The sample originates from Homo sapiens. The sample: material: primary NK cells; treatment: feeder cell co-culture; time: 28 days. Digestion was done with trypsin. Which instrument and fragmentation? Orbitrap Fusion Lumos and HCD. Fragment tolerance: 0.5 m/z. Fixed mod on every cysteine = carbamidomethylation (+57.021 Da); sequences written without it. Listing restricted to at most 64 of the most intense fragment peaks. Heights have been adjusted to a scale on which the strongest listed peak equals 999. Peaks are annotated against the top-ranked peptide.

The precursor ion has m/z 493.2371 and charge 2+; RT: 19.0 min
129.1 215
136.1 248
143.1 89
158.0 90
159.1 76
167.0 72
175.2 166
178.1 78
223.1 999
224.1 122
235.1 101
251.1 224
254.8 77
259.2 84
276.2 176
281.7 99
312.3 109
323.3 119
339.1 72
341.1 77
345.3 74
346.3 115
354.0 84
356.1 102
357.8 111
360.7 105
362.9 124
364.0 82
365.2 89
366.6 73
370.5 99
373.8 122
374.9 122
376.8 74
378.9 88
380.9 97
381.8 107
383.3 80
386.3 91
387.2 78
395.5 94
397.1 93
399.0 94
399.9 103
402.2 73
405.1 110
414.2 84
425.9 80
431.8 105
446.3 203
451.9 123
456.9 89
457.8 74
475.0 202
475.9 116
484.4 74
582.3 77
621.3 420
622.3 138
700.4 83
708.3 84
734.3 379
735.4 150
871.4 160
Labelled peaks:
  362.9 y3 or b3
Possible identities:
1. FQSLM(ox)SEK [40%]
2. anything else [60%]
Measured neutral mass: 984.460 Da